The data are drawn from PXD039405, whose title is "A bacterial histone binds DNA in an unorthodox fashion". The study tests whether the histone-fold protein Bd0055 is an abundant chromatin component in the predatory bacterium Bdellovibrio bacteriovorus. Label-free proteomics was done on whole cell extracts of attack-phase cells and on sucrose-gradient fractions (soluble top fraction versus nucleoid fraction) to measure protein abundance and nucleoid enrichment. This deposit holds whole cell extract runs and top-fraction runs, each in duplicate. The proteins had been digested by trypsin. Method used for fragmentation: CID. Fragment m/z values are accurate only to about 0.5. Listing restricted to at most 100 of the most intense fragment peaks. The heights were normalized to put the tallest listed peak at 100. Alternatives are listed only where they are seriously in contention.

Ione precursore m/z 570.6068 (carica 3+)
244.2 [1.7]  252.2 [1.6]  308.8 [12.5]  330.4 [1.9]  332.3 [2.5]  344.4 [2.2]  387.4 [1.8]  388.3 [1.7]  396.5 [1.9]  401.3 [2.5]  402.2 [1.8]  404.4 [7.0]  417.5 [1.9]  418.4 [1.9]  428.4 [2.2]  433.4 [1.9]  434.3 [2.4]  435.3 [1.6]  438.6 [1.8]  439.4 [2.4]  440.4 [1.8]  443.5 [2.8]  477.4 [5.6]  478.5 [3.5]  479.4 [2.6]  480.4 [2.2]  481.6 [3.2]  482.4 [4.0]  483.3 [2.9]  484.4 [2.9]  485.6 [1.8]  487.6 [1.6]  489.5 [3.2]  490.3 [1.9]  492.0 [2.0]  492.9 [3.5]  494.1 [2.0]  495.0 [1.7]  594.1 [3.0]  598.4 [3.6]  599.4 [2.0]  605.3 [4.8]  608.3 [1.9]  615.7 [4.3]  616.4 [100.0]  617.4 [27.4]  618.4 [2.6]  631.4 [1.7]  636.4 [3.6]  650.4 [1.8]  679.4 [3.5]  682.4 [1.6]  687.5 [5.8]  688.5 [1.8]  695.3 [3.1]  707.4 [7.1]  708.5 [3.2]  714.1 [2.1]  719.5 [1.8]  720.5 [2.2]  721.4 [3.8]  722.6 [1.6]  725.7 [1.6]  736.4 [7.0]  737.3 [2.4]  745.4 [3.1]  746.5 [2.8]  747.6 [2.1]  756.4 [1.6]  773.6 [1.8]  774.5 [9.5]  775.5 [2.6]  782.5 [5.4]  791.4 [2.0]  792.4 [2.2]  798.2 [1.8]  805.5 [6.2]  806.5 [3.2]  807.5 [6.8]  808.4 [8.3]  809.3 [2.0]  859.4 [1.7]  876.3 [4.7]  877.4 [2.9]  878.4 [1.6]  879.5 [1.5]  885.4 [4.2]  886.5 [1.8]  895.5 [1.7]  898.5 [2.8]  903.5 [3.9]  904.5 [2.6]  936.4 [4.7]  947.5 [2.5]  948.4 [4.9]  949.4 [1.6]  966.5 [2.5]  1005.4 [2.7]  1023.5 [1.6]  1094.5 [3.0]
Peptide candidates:
#1 KITDM(+15.99)MAESAPTAAEK - 90%
#2 KITDMM(+15.99)AESAPTAAEK - 10%
Chemical formula: C70H120N18O27S2
Monoisotopic mass: 1708.8012 Da
Precursor mass error: -1.5 ppm
Matched intensity: 48%
Backbone bonds with an ion: 7 of 15
Protein match: Flagellar motor switch protein FliG C-terminal domain-containing protein (B9G79_14110, A0A1Z3NB04)
Residues: 102-117
Order taken from the database: I2-M5, P11-K16
Annotated peaks, taking the likeliest candidate:
| m/z | ion |
|---|---|
| 616.4 | y6 |
| 617.4 | y6 iso1 |
| 308.8 | y6^2 |
| 774.5 | y8 |
| 736.4 | b6 |
| 807.5 | b7 |
| 687.5 | y7 |
| 605.3 | b5 |
| 936.4 | b8 |
| 903.5 | y9 |
| 598.4 | y6-H2O |
| 1094.5 | b10 |
| 1005.4 | b9-H2O |
| 775.5 | y8 iso1 |
| 904.5 | y9 iso1 |
| 401.3 | y4-NH3 |
| 737.3 | b6 iso1 |
| 791.4 | y15^2 |
| 688.5 | y7 iso1 |